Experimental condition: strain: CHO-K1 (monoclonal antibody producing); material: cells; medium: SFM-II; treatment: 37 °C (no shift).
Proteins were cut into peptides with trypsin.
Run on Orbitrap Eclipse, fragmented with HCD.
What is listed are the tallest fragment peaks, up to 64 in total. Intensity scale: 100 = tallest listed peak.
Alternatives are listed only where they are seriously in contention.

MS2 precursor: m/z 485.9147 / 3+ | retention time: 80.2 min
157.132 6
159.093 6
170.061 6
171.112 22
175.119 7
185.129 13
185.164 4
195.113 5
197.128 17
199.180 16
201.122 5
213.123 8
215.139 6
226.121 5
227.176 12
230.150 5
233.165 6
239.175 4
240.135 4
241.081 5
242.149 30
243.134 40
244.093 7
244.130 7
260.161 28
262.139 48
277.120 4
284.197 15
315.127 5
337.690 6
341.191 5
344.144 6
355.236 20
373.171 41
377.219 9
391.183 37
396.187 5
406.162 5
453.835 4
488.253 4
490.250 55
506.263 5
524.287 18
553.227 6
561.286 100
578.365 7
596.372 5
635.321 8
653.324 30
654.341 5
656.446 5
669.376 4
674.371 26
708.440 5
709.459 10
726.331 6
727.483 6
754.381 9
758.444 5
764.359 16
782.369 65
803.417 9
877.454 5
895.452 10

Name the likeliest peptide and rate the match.
KTFFEELAVEDK, probability 99%

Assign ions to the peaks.
int LA-CO at 157.13, int AV at 171.11, int LA at 185.13, b2-NH3 at 213.12, int EL-CO at 215.14, b2 at 230.15, int EL at 243.13, y2-H2O at 244.13, y2 at 262.14, int FE at 277.12, int LAV at 284.20, y6²⁺ at 337.69, int VED at 344.14, y3-H2O at 373.17, b3 at 377.22, y3 at 391.18, int FEE at 406.16, y4 at 490.25, b4 at 524.29, int FFEE at 553.23, y5 at 561.29, b5-H2O at 635.32, b5 at 653.32, y6 at 674.37, a6 at 754.38, b6-H2O at 764.36, b6 at 782.37, y7 at 803.42, b7-H2O at 877.45, b7 at 895.45

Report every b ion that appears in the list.
b2, b3, b4, b5, b6 and b7.

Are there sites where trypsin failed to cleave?
Number missed: 1, directly after K1.

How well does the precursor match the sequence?
Calc. m/z 485.9170, error -4.8 ppm.